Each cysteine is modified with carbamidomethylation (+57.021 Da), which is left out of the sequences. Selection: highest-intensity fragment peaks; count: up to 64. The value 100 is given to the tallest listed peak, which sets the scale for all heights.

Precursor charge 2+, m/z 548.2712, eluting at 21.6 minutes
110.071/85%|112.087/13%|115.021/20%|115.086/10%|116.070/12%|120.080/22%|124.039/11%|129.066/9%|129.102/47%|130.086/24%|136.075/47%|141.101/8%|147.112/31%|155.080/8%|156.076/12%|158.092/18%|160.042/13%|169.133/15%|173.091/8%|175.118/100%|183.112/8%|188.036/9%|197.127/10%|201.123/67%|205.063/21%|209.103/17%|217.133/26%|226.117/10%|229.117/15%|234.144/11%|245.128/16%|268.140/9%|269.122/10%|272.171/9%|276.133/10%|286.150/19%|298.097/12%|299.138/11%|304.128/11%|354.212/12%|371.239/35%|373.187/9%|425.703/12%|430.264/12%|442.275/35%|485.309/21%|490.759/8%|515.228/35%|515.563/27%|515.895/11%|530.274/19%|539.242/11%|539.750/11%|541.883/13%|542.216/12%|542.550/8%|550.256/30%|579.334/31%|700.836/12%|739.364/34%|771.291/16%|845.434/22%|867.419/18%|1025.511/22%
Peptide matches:
* DLQCHAPVR | 0.99
Modifications: only the fixed ones
Calculated mass: 1094.5291 Da
Backbone bonds with an ion: 7 of 8
Protein: Bromodomain-containing protein 7 (BRD7, Q9NPI1)
Organism: Homo sapiens
Precursor neutral mass: 1094.528 Da
Residues the ladder does not order: P7-V8
Labelled peaks:
110.071/85% <immonium H>|112.087/13% <immonium R-NH3>|115.021/20% <?>|115.086/10% <?>|116.070/12% <?>|120.080/22% <?>|124.039/11% <?>|129.066/9% <?>|129.102/47% <?>|130.086/24% <?>|136.075/47% <?>|141.101/8% <?>|147.112/31% <?>|155.080/8% <?>|156.076/12% <?>|158.092/18% <y1-NH3>|160.042/13% <?>|169.133/15% <?>|173.091/8% <?>|175.118/100% <y1>|183.112/8% <?>|188.036/9% <?>|197.127/10% <?>|201.123/67% <a2>|205.063/21% <?>|209.103/17% <?>|217.133/26% <?>|226.117/10% <?>|229.117/15% <b2>|234.144/11% <?>|245.128/16% <?>|268.140/9% <?>|269.122/10% <?>|272.171/9% <?>|276.133/10% <?>|286.150/19% <?>|298.097/12% <?>|299.138/11% <?>|304.128/11% <?>|354.212/12% <y3-NH3>|371.239/35% <y3>|373.187/9% <?>|425.703/12% <y7-NH3(2+)>|430.264/12% <?>|442.275/35% <y4>|485.309/21% <?>|490.759/8% <y8(2+)>|515.228/35% <?>|515.563/27% <?>|515.895/11% <?>|530.274/19% <?>|539.242/11% <?>|539.750/11% <?>|541.883/13% <?>|542.216/12% <?>|542.550/8% <?>|550.256/30% <?>|579.334/31% <y5>|700.836/12% <?>|739.364/34% <y6>|771.291/16% <?>|845.434/22% <?>|867.419/18% <y7>|1025.511/22% <?>

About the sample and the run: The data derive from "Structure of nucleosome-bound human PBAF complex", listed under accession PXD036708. The origin of the sample is Homo sapiens. Sample conditions: strain: Expi293F; material: purified recombinant PBAF complex bound to acetylated nucleosome; treatment: DSS cross-linking with ADP-BeF3. Enzyme: trypsin. Instrument: Q Exactive; fragmentation: HCD.